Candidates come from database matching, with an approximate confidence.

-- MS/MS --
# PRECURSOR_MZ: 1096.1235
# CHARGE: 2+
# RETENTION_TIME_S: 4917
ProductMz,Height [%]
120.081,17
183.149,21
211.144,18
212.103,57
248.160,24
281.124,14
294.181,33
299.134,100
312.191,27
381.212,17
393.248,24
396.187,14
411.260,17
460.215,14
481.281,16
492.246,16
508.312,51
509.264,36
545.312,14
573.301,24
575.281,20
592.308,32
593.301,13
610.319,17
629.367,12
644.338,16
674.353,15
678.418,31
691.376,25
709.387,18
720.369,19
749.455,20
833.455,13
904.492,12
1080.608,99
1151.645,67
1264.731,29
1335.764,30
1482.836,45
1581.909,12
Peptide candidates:
  PNSPITVFAIAPSFAGIFLTK	fairly high
Molecular formula: C106H163N23O27 | Monoisotopic mass: 2190.2089 Da | Bonds covered: 13 of 20 | Order not fixed by the main ion series: P1-N2, I5-T6, P12-F14, G16-I17, F18-L19, T20-K21
Labelled peaks: imm(F) at 120.081; int. PI-CO at 183.149; int. PI at 211.144; b2 at 212.103; y2 at 248.160; b3-H2O at 281.124; int. PIT-H2O at 294.181; b3 at 299.134; int. PIT at 312.191; b4 at 396.187; int. PITV at 411.260; int. PSFAG at 460.215; b5-NH3 at 492.246; y4 at 508.312; int. PSFAGI at 573.301; b6-H2O at 592.308; b6 at 610.319; int. PITVFA at 629.367; y6 at 678.418; b7-H2O at 691.376; b7 at 709.387; y7 at 749.455; y10 at 1080.608; y11 at 1151.645; y12 at 1264.731; y13 at 1335.764; y14 at 1482.836; y15 at 1581.909

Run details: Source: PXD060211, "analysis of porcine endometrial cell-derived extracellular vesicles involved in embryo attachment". The biological source of the sample is Sus scrofa domesticus. Protease for the digest: trypsin. The instrument used was Q Exactive.